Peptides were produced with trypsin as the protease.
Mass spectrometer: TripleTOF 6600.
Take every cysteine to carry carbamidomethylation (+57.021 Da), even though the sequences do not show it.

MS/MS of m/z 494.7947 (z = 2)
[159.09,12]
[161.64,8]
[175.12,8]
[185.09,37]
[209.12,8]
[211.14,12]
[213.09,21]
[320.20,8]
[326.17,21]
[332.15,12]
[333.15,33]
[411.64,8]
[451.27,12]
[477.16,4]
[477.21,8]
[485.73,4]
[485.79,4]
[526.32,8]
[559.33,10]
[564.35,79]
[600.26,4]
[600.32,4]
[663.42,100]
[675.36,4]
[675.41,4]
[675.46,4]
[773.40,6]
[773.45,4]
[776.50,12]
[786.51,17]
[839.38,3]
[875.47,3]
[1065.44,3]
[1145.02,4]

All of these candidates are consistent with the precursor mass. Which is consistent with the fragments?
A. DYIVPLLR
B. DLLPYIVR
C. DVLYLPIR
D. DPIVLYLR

Candidate D, DPIVLYLR. Ion types: b and y; matched: 1 for A, 1 for B, 1 for C and 7 for D.

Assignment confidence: 99%
What each peak is:
| m/z | ion |
|---|---|
| 175.12 | y1 |
| 185.09 | a2 |
| 211.14 | internal-PI |
| 213.09 | b2 |
| 326.17 | b3 |
| 451.27 | y3 |
| 485.79 | precursor-H2O^2 |
| 564.35 | y4 |
| 663.42 | y5 |
| 776.50 | y6 |